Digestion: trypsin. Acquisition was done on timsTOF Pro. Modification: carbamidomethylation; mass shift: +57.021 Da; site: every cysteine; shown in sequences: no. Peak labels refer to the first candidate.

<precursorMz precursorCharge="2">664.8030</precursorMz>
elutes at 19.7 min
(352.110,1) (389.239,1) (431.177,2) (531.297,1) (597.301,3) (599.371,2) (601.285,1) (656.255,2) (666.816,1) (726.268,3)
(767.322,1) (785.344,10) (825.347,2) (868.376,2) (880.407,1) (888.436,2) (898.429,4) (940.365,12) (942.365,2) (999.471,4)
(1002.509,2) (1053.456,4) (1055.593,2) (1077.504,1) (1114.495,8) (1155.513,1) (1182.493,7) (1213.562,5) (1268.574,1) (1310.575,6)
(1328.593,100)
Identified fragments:
* 1328.59 = precursor
* 940.37 = b9
* 785.34 = y7
* 1114.50 = y10
* 1182.49 = b11
* 1213.56 = y11
* 1053.46 = b10
* 999.47 = y9
* 898.43 = y8
* 431.18 = b4
* 880.41 = y8-H2O
* 389.24 = y3
* 601.29 = b6
Best match: DVDTLGMADIEK, carrying a sodium ion in place of a proton (+21.982 Da) at an undetermined site
Conf.: good, 90%
Precursor neutral mass: 1327.591 Da